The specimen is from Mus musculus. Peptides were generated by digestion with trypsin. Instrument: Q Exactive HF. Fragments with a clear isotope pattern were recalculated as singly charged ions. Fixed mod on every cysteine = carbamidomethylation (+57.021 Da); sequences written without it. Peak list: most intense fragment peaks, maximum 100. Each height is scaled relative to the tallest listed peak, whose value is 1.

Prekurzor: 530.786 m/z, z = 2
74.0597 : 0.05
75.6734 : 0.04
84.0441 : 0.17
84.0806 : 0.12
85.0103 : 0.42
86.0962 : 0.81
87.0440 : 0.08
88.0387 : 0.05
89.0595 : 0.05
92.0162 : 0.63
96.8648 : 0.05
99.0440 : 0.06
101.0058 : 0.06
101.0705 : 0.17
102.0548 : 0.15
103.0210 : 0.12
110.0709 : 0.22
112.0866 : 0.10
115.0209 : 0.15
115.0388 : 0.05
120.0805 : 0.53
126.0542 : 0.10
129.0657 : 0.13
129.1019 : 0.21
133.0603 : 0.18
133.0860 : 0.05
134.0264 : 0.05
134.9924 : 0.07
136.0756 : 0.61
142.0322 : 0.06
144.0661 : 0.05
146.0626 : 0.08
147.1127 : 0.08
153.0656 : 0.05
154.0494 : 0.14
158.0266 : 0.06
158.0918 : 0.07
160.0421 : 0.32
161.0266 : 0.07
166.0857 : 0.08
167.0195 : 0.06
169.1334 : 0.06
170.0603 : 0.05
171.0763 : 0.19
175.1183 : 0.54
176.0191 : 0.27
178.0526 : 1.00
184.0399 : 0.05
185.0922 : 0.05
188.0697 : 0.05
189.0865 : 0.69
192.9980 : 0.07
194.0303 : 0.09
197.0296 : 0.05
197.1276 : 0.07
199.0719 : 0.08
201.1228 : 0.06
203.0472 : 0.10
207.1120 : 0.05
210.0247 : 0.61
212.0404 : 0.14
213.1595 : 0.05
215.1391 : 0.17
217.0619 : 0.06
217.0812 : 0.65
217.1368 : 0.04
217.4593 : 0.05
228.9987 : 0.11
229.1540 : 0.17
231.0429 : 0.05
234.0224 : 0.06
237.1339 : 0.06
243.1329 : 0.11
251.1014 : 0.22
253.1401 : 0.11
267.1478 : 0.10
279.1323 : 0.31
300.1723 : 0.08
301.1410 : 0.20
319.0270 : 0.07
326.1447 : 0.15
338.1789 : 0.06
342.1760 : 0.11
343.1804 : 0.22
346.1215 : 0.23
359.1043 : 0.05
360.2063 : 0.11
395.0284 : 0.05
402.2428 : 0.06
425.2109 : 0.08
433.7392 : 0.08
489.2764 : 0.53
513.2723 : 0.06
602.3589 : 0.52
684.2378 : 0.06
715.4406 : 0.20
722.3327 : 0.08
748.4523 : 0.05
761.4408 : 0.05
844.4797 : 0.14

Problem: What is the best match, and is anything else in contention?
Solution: SEELLSQVR - 0.99

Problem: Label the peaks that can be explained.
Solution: imm. E-H2O (84.04) | imm. L/I (86.10) | imm. Q (101.07) | imm. E (102.05) | imm. R-NH3 (112.09) | y1-NH3 (158.09) | y1 (175.12) | a2 (189.09) | b2-H2O (199.07) | b2 (217.08) | b3 (346.12) | y3 (402.24) | y4 (489.28) | y5 (602.36) | y6 (715.44) | y7 (844.48)

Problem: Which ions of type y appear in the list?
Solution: y1, y3, y4, y5, y6 and y7.

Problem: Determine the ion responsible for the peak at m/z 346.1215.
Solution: The peak at m/z 346.1215 comes from b3, that is, the first 3 residues (SEE), charge 1+.